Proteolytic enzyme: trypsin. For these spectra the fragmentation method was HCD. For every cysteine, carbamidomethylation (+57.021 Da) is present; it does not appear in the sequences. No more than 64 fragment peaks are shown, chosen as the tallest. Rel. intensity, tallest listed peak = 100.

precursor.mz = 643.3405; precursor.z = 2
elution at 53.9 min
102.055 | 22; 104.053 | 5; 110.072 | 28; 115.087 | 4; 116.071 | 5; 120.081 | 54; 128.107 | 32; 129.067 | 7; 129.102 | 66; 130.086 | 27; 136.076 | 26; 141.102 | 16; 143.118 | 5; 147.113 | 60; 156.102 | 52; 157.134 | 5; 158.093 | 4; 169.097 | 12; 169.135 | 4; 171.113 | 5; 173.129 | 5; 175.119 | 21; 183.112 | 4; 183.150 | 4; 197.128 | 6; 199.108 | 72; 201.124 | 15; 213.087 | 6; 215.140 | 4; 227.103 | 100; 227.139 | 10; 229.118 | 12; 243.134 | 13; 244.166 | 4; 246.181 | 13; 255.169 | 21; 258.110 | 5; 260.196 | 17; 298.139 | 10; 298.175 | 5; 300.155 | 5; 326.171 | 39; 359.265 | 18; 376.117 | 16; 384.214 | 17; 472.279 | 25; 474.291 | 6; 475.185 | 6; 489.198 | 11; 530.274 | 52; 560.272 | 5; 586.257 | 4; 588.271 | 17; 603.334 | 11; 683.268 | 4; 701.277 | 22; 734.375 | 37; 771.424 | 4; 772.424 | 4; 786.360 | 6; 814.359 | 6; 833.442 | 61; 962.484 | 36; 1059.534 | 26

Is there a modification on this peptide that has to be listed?
Yes, it bears acetylation on the N-terminus.

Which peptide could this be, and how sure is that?
[Acetyl]-LAPEVMEDLVK [0.99]

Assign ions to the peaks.
102.055 [E immonium]; 104.053 [M immonium]; 128.107 [a1]; 129.102 [y1-H2O]; 130.086 [y1-NH3]; 147.113 [y1]; 156.102 [b1]; 227.139 [b2]; 246.181 [y2]; 298.139 [internal APE]; 326.171 [internal PEV]; 359.265 [y3]; 376.117 [internal MED]; 474.291 [y4]; 475.185 [internal VMED]; 489.198 [internal EVME]; 530.274 [y9(2+)]; 586.257 [internal PEVME]; 603.334 [y5]; 701.277 [internal PEVMED]; 734.375 [y6]; 833.442 [y7]; 962.484 [y8]; 1059.534 [y9]

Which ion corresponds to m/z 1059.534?
m/z 1059.534 is assigned as y9, that is, the last 9 residues (PEVMEDLVK), charge 1+.

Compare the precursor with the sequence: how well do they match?
Compared with the calculated m/z (643.3390), the error amounts to +2.3 ppm.